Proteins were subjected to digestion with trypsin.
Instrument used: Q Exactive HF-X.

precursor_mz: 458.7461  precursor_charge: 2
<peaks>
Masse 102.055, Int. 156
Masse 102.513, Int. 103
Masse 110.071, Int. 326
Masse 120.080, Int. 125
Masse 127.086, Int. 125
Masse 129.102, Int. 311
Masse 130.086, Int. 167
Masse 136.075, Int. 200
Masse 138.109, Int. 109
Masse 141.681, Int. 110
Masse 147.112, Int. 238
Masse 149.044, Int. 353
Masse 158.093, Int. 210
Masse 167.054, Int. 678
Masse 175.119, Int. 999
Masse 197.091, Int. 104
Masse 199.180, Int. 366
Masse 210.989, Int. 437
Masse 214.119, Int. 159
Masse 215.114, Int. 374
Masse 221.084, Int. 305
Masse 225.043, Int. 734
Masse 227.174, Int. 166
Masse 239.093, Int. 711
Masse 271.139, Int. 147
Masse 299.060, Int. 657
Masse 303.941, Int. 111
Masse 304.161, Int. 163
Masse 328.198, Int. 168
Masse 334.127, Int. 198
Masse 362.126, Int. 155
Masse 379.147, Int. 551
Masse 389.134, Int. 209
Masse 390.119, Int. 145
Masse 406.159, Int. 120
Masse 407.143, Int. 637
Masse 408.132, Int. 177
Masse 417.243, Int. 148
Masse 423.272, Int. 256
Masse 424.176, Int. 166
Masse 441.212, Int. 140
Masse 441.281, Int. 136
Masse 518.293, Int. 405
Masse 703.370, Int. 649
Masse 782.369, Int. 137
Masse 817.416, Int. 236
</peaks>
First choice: VNGQTIER
Certainty: 99%
Competing matches: none
PTMs: none; Molecular formula: C37H65N13O14; Precursor error: +0.3 ppm; Intensity explained: 25%; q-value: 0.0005; Measured neutral mass: 915.478 Da; Stretches of unproven order: none
Fragment assignments:
175.119,y1 +R
304.161,y2 +E
417.243,y3 +I
518.293,y4 +T
703.370,y6 +GQ
817.416,y7 +N
214.119,b2 +VN
271.139,b3 +G
158.093,y1-NH3
197.091,b2-NH3
102.055,imm(E)